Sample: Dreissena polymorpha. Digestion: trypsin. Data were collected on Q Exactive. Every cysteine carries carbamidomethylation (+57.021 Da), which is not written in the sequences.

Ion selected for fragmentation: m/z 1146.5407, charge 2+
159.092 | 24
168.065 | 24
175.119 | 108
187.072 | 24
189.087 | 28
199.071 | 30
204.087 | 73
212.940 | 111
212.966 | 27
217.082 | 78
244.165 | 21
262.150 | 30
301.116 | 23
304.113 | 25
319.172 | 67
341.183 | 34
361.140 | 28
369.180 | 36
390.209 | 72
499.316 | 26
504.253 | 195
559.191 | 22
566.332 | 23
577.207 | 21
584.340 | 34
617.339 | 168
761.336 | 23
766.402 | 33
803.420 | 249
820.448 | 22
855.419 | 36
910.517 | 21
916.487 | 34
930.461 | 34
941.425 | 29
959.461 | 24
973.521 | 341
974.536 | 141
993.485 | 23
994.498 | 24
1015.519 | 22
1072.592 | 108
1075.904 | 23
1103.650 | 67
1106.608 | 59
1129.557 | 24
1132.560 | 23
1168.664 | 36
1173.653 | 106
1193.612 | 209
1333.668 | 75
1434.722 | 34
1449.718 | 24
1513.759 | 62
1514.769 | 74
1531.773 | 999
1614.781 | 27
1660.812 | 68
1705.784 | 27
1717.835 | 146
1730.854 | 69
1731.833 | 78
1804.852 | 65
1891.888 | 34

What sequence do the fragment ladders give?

At charge 2+, a precursor m/z of 1146.5407 gives a neutral mass of 2291.067 Da.

In the y series, reading runs from the C-terminus and begins at water plus a proton (19.018):
y1 175.119: +156.101 = R
y2 262.150: +87.031 = S
y3 319.172: +57.022 = G
y4 390.209: +71.037 = A
y5 504.253: +114.044 = N
y6 617.339: +113.086 = L/I
y7 803.420: +186.081 = W
y8 916.487: +113.067 = L/I
y9 973.521: +57.034 = G
y10 1072.592: +99.071 = V
y11 1173.653: +101.061 = T
y12 1333.668: +160.015 = C(+57.02)
y13 1434.722: +101.054 = T
y14 1531.773: +97.051 = P
y15 1660.812: +129.039 = E
y16 1717.835: +57.023 = G
y17 1804.852: +87.017 = S
y18 1891.888: +87.036 = S
The gap from the last y ion to the whole peptide (MH+) is 400.19, which corresponds to a gap, not read here

From these steps alone: {400.19}SSGEPTCTVGLWLNAGSR. Read L as L or I.

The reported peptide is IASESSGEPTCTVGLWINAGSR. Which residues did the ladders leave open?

400.19 = IASE (calculated 400.196)
The whole peptide comes to 2291.085 Da, against 2291.067 measured.

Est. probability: 0.90
Peak assignments: imm(W) at 159.092; y1 at 175.119; internal GE at 187.072; internal SE-CO at 189.087; internal SE-H2O at 199.071; internal SE at 217.082; a3 at 244.165; y2 at 262.150; internal SES at 304.113; y3 at 319.172; y4 at 390.209; y5 at 504.253; y6 at 617.339; b8 at 761.336; y14^2 at 766.402; y7 at 803.420; y8 at 916.487; b10-H2O at 941.425; y9 at 973.521; y10 at 1072.592; y11 at 1173.653; y12 at 1333.668; y13 at 1434.722; y14-H2O at 1513.759; y14-NH3 at 1514.769; y14 at 1531.773; y15 at 1660.812; y16 at 1717.835; y17 at 1804.852; y18 at 1891.888